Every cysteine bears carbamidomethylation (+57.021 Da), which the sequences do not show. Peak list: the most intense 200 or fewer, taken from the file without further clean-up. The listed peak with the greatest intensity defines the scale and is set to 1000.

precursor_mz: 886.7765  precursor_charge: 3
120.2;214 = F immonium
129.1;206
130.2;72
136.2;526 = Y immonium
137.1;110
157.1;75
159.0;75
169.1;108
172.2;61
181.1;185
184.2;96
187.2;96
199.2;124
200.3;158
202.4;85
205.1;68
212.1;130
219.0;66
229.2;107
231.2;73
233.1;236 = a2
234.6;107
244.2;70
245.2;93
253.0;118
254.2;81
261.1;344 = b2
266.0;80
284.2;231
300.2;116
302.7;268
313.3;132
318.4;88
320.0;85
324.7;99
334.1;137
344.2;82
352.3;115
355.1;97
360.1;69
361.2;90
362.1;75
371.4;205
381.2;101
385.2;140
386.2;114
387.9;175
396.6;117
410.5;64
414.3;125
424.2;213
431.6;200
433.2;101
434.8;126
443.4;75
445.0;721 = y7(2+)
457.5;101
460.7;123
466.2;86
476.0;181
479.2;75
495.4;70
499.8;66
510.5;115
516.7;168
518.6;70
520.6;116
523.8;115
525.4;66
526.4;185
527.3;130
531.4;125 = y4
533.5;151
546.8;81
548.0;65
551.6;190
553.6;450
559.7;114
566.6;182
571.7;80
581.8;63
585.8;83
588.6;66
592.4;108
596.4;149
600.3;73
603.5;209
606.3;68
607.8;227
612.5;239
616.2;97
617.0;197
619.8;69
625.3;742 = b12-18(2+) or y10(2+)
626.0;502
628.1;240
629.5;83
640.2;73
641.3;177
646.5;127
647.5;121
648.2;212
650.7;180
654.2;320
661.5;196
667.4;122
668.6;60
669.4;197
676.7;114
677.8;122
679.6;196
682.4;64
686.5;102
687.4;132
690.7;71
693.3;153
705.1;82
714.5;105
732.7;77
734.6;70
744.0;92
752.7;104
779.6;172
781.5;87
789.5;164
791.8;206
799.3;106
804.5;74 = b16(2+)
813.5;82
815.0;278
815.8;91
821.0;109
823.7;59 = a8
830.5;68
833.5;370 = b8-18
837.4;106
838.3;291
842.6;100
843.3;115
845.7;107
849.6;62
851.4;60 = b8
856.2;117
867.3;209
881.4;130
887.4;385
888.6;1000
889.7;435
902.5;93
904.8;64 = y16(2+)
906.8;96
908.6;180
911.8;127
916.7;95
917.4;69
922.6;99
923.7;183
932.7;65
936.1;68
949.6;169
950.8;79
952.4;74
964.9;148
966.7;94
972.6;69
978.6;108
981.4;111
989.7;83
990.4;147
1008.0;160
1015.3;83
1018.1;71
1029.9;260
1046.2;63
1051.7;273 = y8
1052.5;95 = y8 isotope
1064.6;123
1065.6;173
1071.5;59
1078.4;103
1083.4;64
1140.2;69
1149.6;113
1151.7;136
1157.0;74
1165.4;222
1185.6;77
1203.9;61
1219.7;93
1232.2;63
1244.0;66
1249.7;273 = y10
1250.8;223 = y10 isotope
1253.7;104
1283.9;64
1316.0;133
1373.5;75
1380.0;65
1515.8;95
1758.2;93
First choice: LFSALDGFVSTEAAPTYPPYNIER (confidence 90%)
Share of listed intensity explained: 16%
Protein match: Heat shock protein Hsp20 (Mchl_5016, B7KTG1)
Position in protein: 19-42
Species: Methylorubrum extorquens
Observed mass: 2657.308 Da
Residues whose order the peaks leave open: L1-F2, S3-F8, V9-A14, P15-T16, P18-Y20, N21-R24

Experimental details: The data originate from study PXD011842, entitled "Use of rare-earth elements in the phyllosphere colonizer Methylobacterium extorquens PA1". Species of origin: Methylorubrum extorquens PA1. The sample: strain: PA1; material: bacterial cells. Cleavage enzyme: trypsin. Acquisition: HCD on Orbitrap Fusion. Fragment masses are of low resolution, good to about 0.5 m/z.